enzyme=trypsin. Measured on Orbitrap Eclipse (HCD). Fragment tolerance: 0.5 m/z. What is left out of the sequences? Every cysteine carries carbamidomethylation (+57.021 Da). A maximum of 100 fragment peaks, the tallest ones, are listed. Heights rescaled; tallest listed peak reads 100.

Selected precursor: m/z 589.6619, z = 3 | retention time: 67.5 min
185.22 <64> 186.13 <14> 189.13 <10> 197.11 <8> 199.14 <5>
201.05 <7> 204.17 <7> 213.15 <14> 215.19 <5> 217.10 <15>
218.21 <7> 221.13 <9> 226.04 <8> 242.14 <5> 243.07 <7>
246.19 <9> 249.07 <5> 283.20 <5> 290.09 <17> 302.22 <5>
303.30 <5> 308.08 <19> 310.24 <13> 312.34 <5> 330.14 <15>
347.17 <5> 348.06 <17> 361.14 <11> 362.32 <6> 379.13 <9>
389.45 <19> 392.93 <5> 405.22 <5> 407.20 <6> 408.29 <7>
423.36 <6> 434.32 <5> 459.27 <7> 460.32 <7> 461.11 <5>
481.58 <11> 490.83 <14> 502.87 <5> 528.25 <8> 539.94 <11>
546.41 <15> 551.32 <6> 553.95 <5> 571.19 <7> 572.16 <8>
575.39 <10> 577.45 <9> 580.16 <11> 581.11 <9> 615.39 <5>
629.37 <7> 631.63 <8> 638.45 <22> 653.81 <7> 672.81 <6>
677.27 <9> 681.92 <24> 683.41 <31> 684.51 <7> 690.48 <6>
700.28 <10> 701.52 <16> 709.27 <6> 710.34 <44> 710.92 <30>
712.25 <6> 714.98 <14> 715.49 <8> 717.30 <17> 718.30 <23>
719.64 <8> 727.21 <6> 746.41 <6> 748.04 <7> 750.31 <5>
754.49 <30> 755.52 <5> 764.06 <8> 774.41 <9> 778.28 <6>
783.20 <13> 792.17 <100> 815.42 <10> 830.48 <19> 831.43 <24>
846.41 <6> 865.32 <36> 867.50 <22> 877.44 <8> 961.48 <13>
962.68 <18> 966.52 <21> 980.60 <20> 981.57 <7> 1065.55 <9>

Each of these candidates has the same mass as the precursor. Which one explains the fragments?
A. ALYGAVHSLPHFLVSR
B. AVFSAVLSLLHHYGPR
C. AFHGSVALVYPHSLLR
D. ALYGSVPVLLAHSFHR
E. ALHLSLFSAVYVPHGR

Final answer: D, ALYGSVPVLLAHSFHR. b and y ions matched: 10 for A, 9 for B, 4 for C, 17 for D and 5 for E.

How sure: very high, 99%
Ion assignments:
312.34 → y2
459.27 → y3
546.41 → y4
683.41 → y5
754.49 → y6
867.50 → y7
434.32 → y7++
980.60 → y8
490.83 → y8++
638.45 → y11++
681.92 → y12++
710.34 → y13++
792.17 → y14++
185.22 → b2
405.22 → b4
684.51 → y5 isotope
755.52 → y6 isotope
981.57 → y8 isotope